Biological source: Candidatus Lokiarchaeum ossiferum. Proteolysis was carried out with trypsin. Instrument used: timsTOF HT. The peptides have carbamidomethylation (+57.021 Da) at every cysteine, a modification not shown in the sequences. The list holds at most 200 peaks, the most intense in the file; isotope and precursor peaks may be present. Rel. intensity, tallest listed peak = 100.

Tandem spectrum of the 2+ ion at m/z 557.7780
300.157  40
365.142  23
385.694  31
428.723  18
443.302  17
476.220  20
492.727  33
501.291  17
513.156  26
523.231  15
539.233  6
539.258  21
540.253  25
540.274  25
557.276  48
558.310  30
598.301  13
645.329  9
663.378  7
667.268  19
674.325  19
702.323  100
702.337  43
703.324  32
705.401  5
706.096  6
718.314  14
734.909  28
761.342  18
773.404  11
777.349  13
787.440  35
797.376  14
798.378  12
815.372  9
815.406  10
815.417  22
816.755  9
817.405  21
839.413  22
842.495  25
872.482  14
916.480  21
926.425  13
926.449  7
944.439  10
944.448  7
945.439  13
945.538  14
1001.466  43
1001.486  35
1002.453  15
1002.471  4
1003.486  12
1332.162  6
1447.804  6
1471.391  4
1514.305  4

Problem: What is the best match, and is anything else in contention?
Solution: {"IGEIYSNYR": 0.99}

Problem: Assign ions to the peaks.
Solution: 539.258 y4 | 702.323 y5 | 815.406 y6 | 944.448 y7 | 1001.466 y8 | 300.157 b3 | 926.449 y7-18 | 492.727 y8-17^2 | 645.329 b6-18 | 703.324 y5+i | 1002.471 y8+i

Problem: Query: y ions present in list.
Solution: y4, y5, y6, y7 and y8.

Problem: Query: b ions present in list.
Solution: b3.

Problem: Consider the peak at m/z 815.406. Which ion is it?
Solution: At m/z 815.406: y6, corresponding to the last 6 residues (IYSNYR), charge 1+.